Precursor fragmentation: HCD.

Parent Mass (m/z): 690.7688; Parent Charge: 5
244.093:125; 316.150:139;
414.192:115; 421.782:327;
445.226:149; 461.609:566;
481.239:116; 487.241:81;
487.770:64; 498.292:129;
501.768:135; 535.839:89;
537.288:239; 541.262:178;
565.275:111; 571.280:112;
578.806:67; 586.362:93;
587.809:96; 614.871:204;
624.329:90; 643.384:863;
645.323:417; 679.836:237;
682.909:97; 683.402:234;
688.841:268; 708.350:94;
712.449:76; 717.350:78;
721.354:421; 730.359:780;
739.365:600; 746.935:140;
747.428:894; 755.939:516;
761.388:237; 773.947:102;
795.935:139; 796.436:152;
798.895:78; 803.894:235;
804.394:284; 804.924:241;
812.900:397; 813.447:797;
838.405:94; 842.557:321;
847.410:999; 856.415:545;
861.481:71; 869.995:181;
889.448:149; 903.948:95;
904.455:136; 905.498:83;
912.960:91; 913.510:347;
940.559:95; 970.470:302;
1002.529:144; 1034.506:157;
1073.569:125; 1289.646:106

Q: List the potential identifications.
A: {"PC(+57.02)RPLHQLATDSTFSLDQPGGTLDLTLIRAR": "99%"}

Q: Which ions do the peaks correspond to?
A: internal DQ 244.09; internal SLD 316.15; b3 414.19; y7 2+ 421.78; b7 2+ 445.23; y13 3+ 461.61; b8 2+ 501.77; y9 2+ 535.84; b9 2+ 537.29; internal PGGTLD 541.26; b15 3+ 571.28; b10-H2O 2+ 578.81; y10 2+ 586.36; b10 2+ 587.81; y11 2+ 614.87; b5 624.33; y12 2+ 643.38; b11 2+ 645.32; b12-H2O 2+ 679.84; y13-H2O 2+ 682.91; y13-NH3 2+ 683.40; b12 2+ 688.84; y6-NH3 712.45; b13-H2O 2+ 730.36; b13 2+ 739.37; y14-H2O 2+ 746.94; y14-NH3 2+ 747.43; y14 2+ 755.94; b6 761.39; b14-H2O 2+ 803.89; b14-H2O 2+ 13C 804.39; b14 2+ 812.90; y15 2+ 813.45; y7 842.56; b15-H2O 2+ 847.41; b15 2+ 856.42; y16-NH3 2+ 861.48; y16 2+ 870.00; b7 889.45; b16-H2O 2+ 903.95; b16-H2O 2+ 13C 904.46; b16 2+ 912.96; y17 2+ 913.51; y8-NH3 940.56; b17 2+ 970.47; b8 1002.53; b18 2+ 1034.51; b9 1073.57; b11 1289.65

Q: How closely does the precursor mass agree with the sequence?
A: The calculated m/z comes out at 690.7650, for an error of +5.5 ppm.

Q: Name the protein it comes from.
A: Transcription intermediary factor 1-beta (TRIM28, Q13263), residues 716 to 746.

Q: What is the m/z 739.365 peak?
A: At m/z 739.365 the ion is b13 2+, which denotes the first 13 residues (PCRPLHQLATDST), charge 2+.

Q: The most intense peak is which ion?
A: The peak at m/z 847.410 is the ion b15-H2O 2+, which here means the first 15 residues (PCRPLHQLATDSTFS), charge 2+ after loss of water.